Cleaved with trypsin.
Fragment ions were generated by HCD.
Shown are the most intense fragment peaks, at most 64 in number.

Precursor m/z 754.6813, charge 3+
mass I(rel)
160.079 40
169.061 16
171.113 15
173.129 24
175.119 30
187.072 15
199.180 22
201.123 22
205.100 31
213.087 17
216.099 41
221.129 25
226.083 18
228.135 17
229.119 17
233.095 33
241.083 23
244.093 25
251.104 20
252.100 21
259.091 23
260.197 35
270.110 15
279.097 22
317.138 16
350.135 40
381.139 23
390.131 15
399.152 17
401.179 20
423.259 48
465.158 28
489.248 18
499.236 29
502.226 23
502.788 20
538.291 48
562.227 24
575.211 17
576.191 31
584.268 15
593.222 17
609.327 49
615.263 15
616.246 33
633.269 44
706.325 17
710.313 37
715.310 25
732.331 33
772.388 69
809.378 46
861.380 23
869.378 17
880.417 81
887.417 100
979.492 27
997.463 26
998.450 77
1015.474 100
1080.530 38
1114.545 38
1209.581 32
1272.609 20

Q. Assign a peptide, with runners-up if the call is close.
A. MTSQNAVEEGTVQDYADYLK [very high, 99%]

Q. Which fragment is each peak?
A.
m/z 260.20: y2
m/z 423.26: y3
m/z 538.29: y4
m/z 609.33: y5
m/z 772.39: y6
m/z 887.42: y7
m/z 1015.47: y8
m/z 1114.55: y9
m/z 1272.61: y11
m/z 233.10: b2
m/z 562.23: b5
m/z 633.27: b6
m/z 732.33: b7
m/z 861.38: b8
m/z 997.46: y8-18
m/z 998.45: y8-17
m/z 499.24: y8-18(2+)
m/z 615.26: b6-18
m/z 616.25: b6-17
m/z 715.31: b7-17
m/z 205.10: a2
m/z 169.06: int(EG-18)
m/z 171.11: int(AV)
m/z 173.13: int(TV-28)
m/z 187.07: int(EG)
m/z 201.12: int(TV)
m/z 216.10: int(SQ)
m/z 228.14: int(VQ)
m/z 229.12: int(VE)
m/z 241.08: int(EE-18)
m/z 244.09: int(QD)
m/z 251.10: int(DY-28)
m/z 259.09: int(EE)
m/z 279.10: int(DY)
m/z 350.14: int(DYA)
m/z 401.18: int(SQNA)

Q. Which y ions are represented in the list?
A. y2, y3, y4, y5, y6, y7, y8, y9 and y11.